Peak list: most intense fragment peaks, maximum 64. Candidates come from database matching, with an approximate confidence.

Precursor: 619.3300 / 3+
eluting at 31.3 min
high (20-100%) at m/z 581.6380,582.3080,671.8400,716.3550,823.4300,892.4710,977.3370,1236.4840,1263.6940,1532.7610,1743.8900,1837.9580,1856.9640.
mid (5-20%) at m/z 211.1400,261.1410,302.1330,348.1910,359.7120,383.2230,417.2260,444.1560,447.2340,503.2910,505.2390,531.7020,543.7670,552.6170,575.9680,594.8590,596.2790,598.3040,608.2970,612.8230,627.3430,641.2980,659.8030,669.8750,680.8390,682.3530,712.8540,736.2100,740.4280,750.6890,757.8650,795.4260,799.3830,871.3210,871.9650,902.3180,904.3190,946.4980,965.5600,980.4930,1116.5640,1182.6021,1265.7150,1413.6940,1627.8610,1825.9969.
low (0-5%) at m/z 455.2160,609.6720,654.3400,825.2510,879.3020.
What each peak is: y7 (795.4260) | y8 (892.4710) | y10 (1116.5640) | y12^2 (680.8390) | y13^2 (716.3550) | y14 (1532.7610) | y15^2 (823.4300) | y16^2 (871.9650) | y16^3 (581.6380) | b2 (211.1400) | b7 (740.4280) | b11^2 (612.8230) | y12-18^2 (671.8400) | y13-18 (1413.6940) | y14-18^2 (757.8650) | y15-18 (1627.8610) | b9-18 (946.4980) | internal-EAT (302.1330) | internal-YLA (348.1910) | internal-PITA (383.2230) | internal-PITAPF (627.3430)
Proposed sequence: LPITAPFHSPYLAEATK, probability 0.99
Elemental formula: C88H134N20O24
Theoretical neutral mass: 1854.9880 Da
Protein: Fatty acid synthase subunit beta (PDIGIT_LOCUS13349, A0A9W4UNV6)
Residues: 429-445
Specificity: one end was not made by the enzyme
Stretches of unproven order: P6-F7, H8-S9, L12-K17

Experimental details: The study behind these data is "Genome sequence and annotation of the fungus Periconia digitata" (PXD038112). Source species: Periconia digitata. Recorded for this sample: strain: Y3 (CNCM I-4278); material: mycelium. Proteins were digested with trypsin. MS/MS acquired on timsTOF Pro.